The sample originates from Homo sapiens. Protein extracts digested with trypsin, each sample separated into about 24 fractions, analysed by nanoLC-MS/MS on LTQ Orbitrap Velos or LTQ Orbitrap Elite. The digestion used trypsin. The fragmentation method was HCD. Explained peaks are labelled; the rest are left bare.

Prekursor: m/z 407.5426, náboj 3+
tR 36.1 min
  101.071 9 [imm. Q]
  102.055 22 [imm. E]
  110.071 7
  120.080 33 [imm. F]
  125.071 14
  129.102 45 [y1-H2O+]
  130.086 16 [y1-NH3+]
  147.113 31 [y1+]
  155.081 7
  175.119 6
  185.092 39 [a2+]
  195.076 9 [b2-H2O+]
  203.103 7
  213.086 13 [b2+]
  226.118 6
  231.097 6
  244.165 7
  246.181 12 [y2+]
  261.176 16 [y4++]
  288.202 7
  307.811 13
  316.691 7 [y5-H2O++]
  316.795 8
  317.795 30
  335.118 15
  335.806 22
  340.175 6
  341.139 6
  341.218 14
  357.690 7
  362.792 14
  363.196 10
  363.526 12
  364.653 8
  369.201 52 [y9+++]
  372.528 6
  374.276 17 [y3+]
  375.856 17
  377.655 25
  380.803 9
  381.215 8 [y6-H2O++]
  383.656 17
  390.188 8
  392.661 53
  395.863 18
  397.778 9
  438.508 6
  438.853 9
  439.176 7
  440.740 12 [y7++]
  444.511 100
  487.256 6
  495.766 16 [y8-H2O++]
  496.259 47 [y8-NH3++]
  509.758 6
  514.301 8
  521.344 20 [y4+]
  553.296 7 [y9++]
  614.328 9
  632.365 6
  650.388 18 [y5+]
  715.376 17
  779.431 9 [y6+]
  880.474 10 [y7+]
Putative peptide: DPQTEEFKVK
Chance of being right: 0.99
PTMs: none
Monoisotopic mass: 1219.6085 Da
Matched intensity: 45%
Order not shown by the fragments: none